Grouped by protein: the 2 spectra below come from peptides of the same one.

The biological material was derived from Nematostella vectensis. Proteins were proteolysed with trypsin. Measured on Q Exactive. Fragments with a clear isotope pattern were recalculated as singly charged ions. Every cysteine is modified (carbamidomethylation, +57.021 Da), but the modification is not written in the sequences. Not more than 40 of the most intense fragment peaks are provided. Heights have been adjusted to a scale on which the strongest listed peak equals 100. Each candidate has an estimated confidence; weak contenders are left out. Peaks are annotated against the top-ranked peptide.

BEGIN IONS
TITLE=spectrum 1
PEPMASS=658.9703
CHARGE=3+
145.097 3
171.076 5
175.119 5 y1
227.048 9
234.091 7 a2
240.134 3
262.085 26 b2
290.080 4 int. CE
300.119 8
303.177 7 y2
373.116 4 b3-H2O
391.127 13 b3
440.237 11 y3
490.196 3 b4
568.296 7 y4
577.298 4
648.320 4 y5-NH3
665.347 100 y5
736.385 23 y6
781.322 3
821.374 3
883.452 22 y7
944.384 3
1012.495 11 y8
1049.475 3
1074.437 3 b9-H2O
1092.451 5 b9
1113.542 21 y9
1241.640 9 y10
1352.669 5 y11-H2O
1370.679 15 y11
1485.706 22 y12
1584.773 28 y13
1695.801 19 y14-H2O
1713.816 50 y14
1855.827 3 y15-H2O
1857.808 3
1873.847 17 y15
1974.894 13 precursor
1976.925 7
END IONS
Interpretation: TCEVDEKTEFAPQHQR
Match confidence: secure, 99%
Close rivals: nothing close

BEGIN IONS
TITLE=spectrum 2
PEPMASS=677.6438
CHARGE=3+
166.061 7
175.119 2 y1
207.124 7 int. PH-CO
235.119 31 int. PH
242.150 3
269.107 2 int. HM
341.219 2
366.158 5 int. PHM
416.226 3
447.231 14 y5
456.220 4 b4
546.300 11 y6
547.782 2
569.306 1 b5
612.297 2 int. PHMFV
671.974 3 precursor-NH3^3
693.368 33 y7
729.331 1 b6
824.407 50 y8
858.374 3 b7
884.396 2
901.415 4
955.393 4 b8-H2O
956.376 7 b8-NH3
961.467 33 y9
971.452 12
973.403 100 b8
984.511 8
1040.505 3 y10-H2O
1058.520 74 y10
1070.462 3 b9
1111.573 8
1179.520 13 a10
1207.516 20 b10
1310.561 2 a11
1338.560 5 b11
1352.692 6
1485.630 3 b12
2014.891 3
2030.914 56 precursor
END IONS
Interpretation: RPSDICEDPHMFVGGASR
Match confidence: secure, 99%
Close rivals: nothing close

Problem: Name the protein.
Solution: Uncharacterized protein (NEMVEDRAFT_v1g243450, A7S7W7).

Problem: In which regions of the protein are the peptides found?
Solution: RPSDICEDPHMFVGGASR (46-63), TCEVDEKTEFAPQHQR (482-497).

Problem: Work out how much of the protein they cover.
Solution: The sequence coverage is 34 of 678 residues, equal to 5%.